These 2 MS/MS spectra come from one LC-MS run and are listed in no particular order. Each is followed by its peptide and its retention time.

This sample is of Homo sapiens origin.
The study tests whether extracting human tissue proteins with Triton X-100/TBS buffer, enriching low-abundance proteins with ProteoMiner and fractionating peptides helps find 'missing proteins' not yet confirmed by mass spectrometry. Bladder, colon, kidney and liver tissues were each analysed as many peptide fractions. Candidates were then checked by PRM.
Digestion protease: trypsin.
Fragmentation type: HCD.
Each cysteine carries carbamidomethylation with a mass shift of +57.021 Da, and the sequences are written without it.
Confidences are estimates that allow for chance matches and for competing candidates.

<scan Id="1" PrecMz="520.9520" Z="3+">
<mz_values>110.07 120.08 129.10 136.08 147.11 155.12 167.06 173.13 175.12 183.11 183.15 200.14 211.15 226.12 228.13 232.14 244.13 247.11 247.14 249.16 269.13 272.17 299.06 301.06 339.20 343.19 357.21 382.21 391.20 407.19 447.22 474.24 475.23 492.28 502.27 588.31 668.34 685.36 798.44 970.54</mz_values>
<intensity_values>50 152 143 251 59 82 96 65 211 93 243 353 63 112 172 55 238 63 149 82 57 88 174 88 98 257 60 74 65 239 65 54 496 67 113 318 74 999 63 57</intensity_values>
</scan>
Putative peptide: NIYTVTALPIGNER
Confidence: 0.99
Marked peaks: y(1)+ 175.12 | y(4)+ 475.23 | y(5)+ 588.31 | y(6)+ 685.36 | y(6)++ 343.19 | y(9)+ 970.54 | b(2)+ 228.13 | b(3)+ 391.20 | y(6)-NH3+ 668.34 | b(4)-H2O+ 474.24 | a(2)+ 200.14 | internal LP-CO 183.15 | internal LP 211.15 | internal PIGN 382.21 | imm. Y 136.08
Recorded at 66.7 min

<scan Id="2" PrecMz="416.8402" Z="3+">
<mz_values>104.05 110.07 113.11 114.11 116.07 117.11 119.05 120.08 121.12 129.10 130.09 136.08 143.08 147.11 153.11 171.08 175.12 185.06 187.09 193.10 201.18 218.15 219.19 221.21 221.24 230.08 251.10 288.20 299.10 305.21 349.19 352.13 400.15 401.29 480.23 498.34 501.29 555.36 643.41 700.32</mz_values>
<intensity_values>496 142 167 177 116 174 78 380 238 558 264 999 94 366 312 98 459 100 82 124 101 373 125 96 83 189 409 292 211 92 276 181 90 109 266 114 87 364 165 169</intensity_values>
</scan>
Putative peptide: DNSTMGYMMAK
Confidence: 0.99
Marked peaks: y(1)+ 147.11 | y(2)+ 218.15 | y(3)+ 349.19 | y(4)+ 480.23 | y(6)+ 700.32 | b(2)+ 230.08 | y(1)-H2O+ 129.10 | y(1)-NH3+ 130.09 | b(3)-H2O+ 299.10 | b(4)-H2O+ 400.15 | internal MGY 352.13 | imm. M 104.05 | imm. Y 136.08
Recorded at 45.3 min